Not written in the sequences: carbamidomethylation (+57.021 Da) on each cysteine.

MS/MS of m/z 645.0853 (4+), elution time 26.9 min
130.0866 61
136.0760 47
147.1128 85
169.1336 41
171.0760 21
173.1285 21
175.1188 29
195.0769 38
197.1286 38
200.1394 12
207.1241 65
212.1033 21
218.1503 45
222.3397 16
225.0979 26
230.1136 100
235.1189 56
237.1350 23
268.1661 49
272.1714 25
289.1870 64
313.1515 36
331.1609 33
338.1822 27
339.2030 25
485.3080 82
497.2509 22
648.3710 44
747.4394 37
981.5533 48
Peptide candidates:
1. TQTVHSTYSHQQVVPHVYPVAAK - fairly confident
Chemical formula: C116H177N33O34
Calculated monoisotopic mass: 2576.3136 Da
Mass error: -0.6 ppm
Explained intensity: 88%
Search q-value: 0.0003
Protein match: Latent-transforming growth factor beta-binding protein 1 (LTBP1, F6W6E8)
Residues: 527-549
Fragment ions: y1-NH3 130.0866, imm Y 136.0760, y1 147.1128, int(VP-CO) 169.1336, int(VP) 197.1286, y2-H2O 200.1394, int(PH-CO) 207.1241, b2-H2O 212.1033, y2 218.1503, int(HS) 225.0979, b2 230.1136, int(PH) 235.1189, int(VH) 237.1350, int(PVA) 268.1661, y3 289.1870, b3-H2O 313.1515, b3 331.1609, int(TVH) 338.1822, int(PVAA) 339.2030, y5 485.3080, int(PHVY) 497.2509, y6 648.3710, y7 747.4394, y9 981.5533

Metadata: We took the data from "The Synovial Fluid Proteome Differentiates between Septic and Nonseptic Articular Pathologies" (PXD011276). The origin of the sample is Equus caballus. The study profiles the equine synovial fluid proteome to find protein markers that separate septic from non-septic joint disease, and osteoarthritis from osteochondrosis. Synovial fluid from clinically diagnosed horses and from healthy abattoir joints was compared by label-free quantitative proteomics. The runs here cover the healthy, osteoarthritis and osteochondrosis groups. Sample details: material: synovial fluid; health: osteoarthritis; extract: ProteoMiner low-abundance protein enrichment, on-bead tryptic digest. Peptides were generated by digestion with trypsin. The mass spectrometer was Q Exactive.